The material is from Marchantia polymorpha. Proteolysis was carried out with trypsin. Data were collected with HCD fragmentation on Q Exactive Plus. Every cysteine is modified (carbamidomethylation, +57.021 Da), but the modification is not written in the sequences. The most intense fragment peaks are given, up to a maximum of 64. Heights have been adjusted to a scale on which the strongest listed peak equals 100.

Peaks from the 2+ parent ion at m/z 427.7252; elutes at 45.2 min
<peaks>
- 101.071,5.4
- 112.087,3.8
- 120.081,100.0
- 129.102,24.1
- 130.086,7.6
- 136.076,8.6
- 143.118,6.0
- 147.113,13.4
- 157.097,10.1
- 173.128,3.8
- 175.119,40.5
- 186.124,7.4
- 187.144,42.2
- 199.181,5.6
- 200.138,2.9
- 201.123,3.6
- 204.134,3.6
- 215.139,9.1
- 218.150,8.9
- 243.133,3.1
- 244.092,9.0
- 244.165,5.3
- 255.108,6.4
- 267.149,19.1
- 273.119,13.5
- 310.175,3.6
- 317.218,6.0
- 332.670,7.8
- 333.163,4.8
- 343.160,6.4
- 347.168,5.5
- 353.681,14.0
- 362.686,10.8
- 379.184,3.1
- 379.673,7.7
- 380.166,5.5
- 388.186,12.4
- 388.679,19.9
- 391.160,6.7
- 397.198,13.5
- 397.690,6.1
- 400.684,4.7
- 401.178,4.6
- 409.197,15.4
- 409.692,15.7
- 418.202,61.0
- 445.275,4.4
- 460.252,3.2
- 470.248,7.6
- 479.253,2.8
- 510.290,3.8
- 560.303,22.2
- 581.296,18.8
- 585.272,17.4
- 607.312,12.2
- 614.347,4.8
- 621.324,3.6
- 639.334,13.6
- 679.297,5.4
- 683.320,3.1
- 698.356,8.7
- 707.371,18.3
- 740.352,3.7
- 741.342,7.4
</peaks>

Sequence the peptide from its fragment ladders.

The neutral mass of the precursor (m/z 427.7252, 2+) is 853.436 Da.

y series | from C-terminus | start H2O + H+ (19.018):
y1 147.113: +128.095 = K
y2 218.150: +71.037 = A
y3 317.218: +99.068 = V
y4 445.275: +128.057 = Q
y5 560.303: +115.028 = D
y6 707.371: +147.068 = F
The gap from the last y ion to the whole peptide (MH+) is 147.07, which corresponds to F

The match is the peptide FFDQVAK. Its calculated mass is 853.433 Da.

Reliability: 0.99
Marked peaks:
- Q immonium, 101.071
- F immonium, 120.081
- y1-H2O, 129.102
- y1-NH3, 130.086
- y1, 147.113
- y2-H2O, 200.138
- y2-NH3, 201.123
- y2, 218.150
- a2, 267.149
- y3, 317.218
- internal-DQV, 343.160
- internal-FDQ, 391.160
- y4, 445.275
- y5, 560.303
- y6, 707.371